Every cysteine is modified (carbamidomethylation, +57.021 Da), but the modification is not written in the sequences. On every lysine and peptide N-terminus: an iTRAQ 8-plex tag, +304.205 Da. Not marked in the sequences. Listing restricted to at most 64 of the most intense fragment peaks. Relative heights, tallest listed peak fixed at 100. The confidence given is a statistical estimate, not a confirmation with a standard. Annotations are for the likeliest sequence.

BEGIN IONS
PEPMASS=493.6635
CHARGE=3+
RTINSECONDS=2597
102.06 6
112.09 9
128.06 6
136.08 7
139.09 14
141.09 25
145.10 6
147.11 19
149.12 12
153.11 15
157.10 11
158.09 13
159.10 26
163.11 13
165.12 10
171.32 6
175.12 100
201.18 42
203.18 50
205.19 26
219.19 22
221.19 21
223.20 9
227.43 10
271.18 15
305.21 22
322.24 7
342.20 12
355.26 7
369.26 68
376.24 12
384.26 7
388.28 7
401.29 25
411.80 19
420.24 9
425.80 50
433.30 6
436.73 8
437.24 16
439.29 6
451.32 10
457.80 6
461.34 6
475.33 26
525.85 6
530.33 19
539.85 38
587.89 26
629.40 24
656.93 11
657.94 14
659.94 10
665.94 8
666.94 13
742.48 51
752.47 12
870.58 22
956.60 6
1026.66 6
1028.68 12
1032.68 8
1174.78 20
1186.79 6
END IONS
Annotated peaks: y1 at 175.12 | y3 at 401.29 | y4 at 530.33 | y5 at 629.40 | y6 at 742.48 | b1++ at 369.26 | b2++ at 425.80 | b3++ at 475.33 | b4++ at 539.85 | y1-NH3 at 158.09 | y2-NH3 at 271.18 | y3-NH3 at 384.26 | b5-NH3 at 1174.78 | b5-NH3++ at 587.89 | internal LVE at 342.20 | E immonium at 102.06 | R-NH3 immonium at 112.09 | tag ion at 305.21
Assignment: KLVELLR
Certainty: 90%
Other possibilities: KLVEILR, 10%
The I/L forms fit the peaks equally well.
PTMs: only the fixed ones | Precursor error: -8.0 ppm | Intensity explained: 47% | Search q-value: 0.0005 | Measured neutral mass: 1477.969 Da

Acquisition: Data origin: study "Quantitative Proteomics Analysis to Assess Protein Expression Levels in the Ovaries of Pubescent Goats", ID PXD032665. Source species: Capra hircus. The sample: strain: Anhui white goat; material: ovary; itraq mix: prepubertal and pubertal ovaries. Digestion of the proteins employed trypsin. Spectra were acquired on Q Exactive HF.